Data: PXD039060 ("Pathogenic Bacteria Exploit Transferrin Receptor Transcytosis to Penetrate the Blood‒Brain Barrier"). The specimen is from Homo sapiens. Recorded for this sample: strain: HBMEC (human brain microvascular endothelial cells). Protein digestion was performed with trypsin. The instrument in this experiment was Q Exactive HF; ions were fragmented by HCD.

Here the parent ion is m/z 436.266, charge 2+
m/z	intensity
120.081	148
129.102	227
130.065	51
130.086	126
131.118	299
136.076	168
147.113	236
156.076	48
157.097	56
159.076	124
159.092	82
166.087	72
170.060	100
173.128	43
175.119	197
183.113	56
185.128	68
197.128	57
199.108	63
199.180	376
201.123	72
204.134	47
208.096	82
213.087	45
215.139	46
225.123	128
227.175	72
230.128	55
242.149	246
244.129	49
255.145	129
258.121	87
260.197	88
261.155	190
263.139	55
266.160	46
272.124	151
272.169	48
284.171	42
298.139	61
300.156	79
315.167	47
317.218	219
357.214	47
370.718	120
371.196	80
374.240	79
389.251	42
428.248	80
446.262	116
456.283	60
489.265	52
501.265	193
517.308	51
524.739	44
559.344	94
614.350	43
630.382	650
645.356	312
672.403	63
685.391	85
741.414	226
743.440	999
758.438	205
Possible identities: {"LQALEGLK": 0.99}
PTMs: none
Chemical formula: C39H70N10O12
Intensity explained: 34%
Bond coverage: 7 of 7
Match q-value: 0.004
Residues the ladder does not order: none
What each peak is: 129.102 -> y1-H2O, 130.086 -> y1-NH3, 147.113 -> y1, 225.123 -> b2-NH3, 242.149 -> b2, 260.197 -> y2, 300.156 -> int(LEG), 317.218 -> y3, 370.718 -> y7-H2O²⁺, 428.248 -> y4-H2O, 446.262 -> y4, 559.344 -> y5, 630.382 -> y6, 741.414 -> y7-NH3, 758.438 -> y7